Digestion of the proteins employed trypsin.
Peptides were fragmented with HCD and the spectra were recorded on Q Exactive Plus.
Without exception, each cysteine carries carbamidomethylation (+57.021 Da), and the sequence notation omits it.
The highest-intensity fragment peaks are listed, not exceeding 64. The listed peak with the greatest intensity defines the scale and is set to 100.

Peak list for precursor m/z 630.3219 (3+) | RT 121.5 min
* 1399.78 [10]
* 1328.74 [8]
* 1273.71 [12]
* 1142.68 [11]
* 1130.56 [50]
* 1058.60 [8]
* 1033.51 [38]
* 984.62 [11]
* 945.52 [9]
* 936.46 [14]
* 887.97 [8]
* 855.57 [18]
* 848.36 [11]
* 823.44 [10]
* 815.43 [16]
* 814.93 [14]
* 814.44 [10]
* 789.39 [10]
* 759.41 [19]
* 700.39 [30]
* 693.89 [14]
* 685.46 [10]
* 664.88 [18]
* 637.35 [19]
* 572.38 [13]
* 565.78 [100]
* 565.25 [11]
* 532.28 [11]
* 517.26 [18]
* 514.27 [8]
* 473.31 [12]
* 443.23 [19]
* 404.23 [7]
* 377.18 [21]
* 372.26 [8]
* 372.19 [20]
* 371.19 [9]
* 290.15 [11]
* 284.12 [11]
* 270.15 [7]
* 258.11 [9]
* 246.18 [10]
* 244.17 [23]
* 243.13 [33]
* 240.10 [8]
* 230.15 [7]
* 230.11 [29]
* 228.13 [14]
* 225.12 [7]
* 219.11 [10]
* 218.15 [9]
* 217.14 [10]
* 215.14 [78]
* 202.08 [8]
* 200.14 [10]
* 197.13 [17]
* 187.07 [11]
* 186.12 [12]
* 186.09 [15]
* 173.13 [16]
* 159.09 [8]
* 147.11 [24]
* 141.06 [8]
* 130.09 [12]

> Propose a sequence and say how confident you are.
1) ELFAALNPPFEQQWAK: 99%

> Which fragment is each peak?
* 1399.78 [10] ?
* 1328.74 [8] ?
* 1273.71 [12] ?
* 1142.68 [11] ?
* 1130.56 [50] y9
* 1058.60 [8] ?
* 1033.51 [38] y8
* 984.62 [11] ?
* 945.52 [9] ?
* 936.46 [14] y7
* 887.97 [8] ?
* 855.57 [18] ?
* 848.36 [11] ?
* 823.44 [10] ?
* 815.43 [16] ?
* 814.93 [14] ?
* 814.44 [10] ?
* 789.39 [10] y6
* 759.41 [19] ?
* 700.39 [30] ?
* 693.89 [14] ?
* 685.46 [10] ?
* 664.88 [18] ?
* 637.35 [19] ?
* 572.38 [13] ?
* 565.78 [100] y9²⁺
* 565.25 [11] ?
* 532.28 [11] b5
* 517.26 [18] y8²⁺
* 514.27 [8] b5-H2O
* 473.31 [12] ?
* 443.23 [19] b4-H2O
* 404.23 [7] y3
* 377.18 [21] ?
* 372.26 [8] ?
* 372.19 [20] b3-H2O
* 371.19 [9] ?
* 290.15 [11] FAA internal
* 284.12 [11] ?
* 270.15 [7] ?
* 258.11 [9] EQ internal
* 246.18 [10] ?
* 244.17 [23] ?
* 243.13 [33] b2
* 240.10 [8] EQ-H2O internal
* 230.15 [7] ?
* 230.11 [29] EQ-CO internal
* 228.13 [14] LN internal
* 225.12 [7] b2-H2O
* 219.11 [10] FA internal
* 218.15 [9] y2
* 217.14 [10] ?
* 215.14 [78] a2
* 202.08 [8] ?
* 200.14 [10] y2-H2O
* 197.13 [17] ?
* 187.07 [11] ?
* 186.12 [12] ?
* 186.09 [15] ?
* 173.13 [16] ?
* 159.09 [8] imm. W
* 147.11 [24] y1
* 141.06 [8] ?
* 130.09 [12] y1-NH3

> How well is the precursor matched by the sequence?
Since the calculated m/z is 630.3246, the error works out to -4.3 ppm.